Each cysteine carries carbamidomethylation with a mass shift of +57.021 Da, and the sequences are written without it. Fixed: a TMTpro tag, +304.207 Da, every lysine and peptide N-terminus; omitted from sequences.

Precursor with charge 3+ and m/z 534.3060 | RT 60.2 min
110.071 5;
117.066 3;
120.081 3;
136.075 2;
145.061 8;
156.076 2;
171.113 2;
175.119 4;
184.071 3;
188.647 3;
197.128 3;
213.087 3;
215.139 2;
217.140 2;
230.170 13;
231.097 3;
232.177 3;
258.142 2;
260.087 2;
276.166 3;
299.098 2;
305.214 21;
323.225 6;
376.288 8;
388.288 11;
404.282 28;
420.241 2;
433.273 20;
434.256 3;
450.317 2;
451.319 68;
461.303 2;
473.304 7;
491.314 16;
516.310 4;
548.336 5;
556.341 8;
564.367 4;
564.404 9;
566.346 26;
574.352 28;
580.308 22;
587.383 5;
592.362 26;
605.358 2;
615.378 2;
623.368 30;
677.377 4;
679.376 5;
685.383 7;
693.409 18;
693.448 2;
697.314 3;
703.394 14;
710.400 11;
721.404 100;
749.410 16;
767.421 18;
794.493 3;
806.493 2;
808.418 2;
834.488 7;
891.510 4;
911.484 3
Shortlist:
1. VSTELGSGDK 99%
Modified residues: only the fixed ones; Elemental formula: C56[13C]14H119N13[15N]4O24; Theoretical neutral mass: 1599.8965 Da; Error: -0.2 ppm; Explained intensity: 73%; Cleavages seen: 9 of 9; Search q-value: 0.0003; Order taken from the database: none
Identified fragments:
110.071 5 "unknown";
117.066 3 "internal GS-CO";
120.081 3 "unknown";
136.075 2 "unknown";
145.061 8 "internal GS";
156.076 2 "unknown";
171.113 2 "internal LG";
175.119 4 "unknown";
184.071 3 "unknown";
188.647 3 "unknown";
197.128 3 "unknown";
213.087 3 "internal TE-H2O";
215.139 2 "unknown";
217.140 2 "unknown";
230.170 13 "unknown";
231.097 3 "internal TE";
232.177 3 "unknown";
258.142 2 "unknown";
260.087 2 "internal SGD";
276.166 3 "unknown";
299.098 2 "unknown";
305.214 21 "whole tag";
323.225 6 "unknown";
376.288 8 "a1";
388.288 11 "unknown";
404.282 28 "b1";
420.241 2 "unknown";
433.273 20 "unknown";
434.256 3 "unknown";
450.317 2 "unknown";
451.319 68 "y1";
461.303 2 "unknown";
473.304 7 "b2-H2O";
491.314 16 "b2";
516.310 4 "unknown";
548.336 5 "y2-H2O";
556.341 8 "unknown";
564.367 4 "a3";
564.404 9 "unknown";
566.346 26 "y2";
574.352 28 "b3-H2O";
580.308 22 "unknown";
587.383 5 "unknown";
592.362 26 "b3";
605.358 2 "y3-H2O";
615.378 2 "unknown";
623.368 30 "y3";
677.377 4 "unknown";
679.376 5 "unknown";
685.383 7 "unknown";
693.409 18 "a4";
693.448 2 "unknown";
697.314 3 "unknown";
703.394 14 "b4-H2O";
710.400 11 "y4";
721.404 100 "b4";
749.410 16 "y5-H2O";
767.421 18 "y5";
794.493 3 "unknown";
806.493 2 "a5";
808.418 2 "unknown";
834.488 7 "b5";
891.510 4 "b6";
911.484 3 "unknown"

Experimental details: Source species: Mus musculus. Protein cleavage by trypsin. Instrument of acquisition: Orbitrap Fusion Lumos.